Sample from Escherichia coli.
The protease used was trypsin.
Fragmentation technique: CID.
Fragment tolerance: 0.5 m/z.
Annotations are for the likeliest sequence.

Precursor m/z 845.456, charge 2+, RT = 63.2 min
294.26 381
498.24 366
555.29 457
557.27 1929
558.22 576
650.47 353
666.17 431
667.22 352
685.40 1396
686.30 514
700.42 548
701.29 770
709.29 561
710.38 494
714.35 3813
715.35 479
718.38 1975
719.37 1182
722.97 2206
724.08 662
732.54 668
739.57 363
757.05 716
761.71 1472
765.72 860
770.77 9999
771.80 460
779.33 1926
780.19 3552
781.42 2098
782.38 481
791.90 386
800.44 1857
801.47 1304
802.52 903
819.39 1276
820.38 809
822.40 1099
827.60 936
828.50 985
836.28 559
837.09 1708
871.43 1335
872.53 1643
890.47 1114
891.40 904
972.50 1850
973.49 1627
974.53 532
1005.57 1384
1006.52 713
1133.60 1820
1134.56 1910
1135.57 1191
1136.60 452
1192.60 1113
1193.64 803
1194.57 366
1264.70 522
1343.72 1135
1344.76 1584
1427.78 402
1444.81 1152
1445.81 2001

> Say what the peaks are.
557.27 (y5) | 685.40 (y6 +K) | 800.44 (y7 +D) | 871.43 (y8 +A) | 972.50 (y9 +T) | 1135.57 (y10 +Y) | 1192.60 (y11 +G) | 732.54 (y14(2+) +AEA) | 498.24 (b5) | 555.29 (b6 +G) | 718.38 (b7 +Y) | 819.39 (b8 +T) | 890.47 (b9 +A) | 1005.57 (b10 +D) | 1133.60 (b11 +K) | 1343.72 (b13 +PL) | 1444.81 (b14 +T) | 722.97 (b14(2+)) | 700.42 (b7-18) | 701.29 (b7-17) | 872.53 (b9-18) | 1427.78 (b14-17) | 714.35 (b14-18(2+) or b14-17(2+)) | 558.22 (y5 13C) | 686.30 (y6 13C) | 719.37 (b7 13C) | 820.38 (b8 13C) | 1006.52 (b10 13C) | 1136.60 (y10 13C) | 1193.64 (y11 13C)

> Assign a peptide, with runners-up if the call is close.
1. LLAEAGYTADKPLTIN | near certain, 99%

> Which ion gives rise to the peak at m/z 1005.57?
What appears at m/z 1005.57 is b10, namely the first 10 residues (LLAEAGYTAD), charge 1+.

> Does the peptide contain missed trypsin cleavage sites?
No missed cleavages.

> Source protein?
Periplasmic oligopeptide-binding protein OppA (oppA, P23843), residues 373 to 388.